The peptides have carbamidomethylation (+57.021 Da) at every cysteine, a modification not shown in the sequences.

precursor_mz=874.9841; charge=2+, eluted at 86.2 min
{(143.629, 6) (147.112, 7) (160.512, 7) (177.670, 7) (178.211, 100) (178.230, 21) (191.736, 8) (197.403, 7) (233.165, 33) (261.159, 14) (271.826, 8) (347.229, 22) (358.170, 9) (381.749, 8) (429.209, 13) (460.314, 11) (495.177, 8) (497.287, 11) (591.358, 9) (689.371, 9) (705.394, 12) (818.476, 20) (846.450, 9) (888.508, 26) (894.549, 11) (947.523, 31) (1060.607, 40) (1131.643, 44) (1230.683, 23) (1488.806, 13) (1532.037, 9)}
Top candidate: FLDK(+114.04)ALELNMLSLK
Chance of being right: 99%
Modified residues: a diglycine remnant of ubiquitin on K4; Elemental formula: C79H133N19O23S; Calculated monoisotopic mass: 1747.9542 Da; Precursor mass error: -0.3 ppm; Backbone bonds with an ion: 10 of 13; Source protein: Phosphoserine aminotransferase (PSAT1, Q9Y617); Position in protein: 320-333; Species: Homo sapiens; Neutral mass: 1747.954 Da; Order taken from the database: F1-L2, D3-K4, S12-L13
What each peak is: 147.112 is y1 | 233.165 is a2 | 261.159 is b2 | 347.229 is y3 | 358.170 is b3-H2O | 429.209 is DK(+114.04)A internal | 460.314 is y4 | 591.358 is y5 | 689.371 is b5 | 705.394 is y6 | 818.476 is y7 | 947.523 is y8 | 1060.607 is y9 | 1131.643 is y10 | 1488.806 is y12

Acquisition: Species sampled: Homo sapiens. Conditions of this sample: strain: HEK293T; material: cells; genotype: mysterin RING finger mutant (H4014N) overexpression; extract: K-ε-GG ubiquitin remnant peptide enrichment. Proteins were digested with trypsin. Mass spectrometer Orbitrap Fusion Lumos, fragmentation HCD.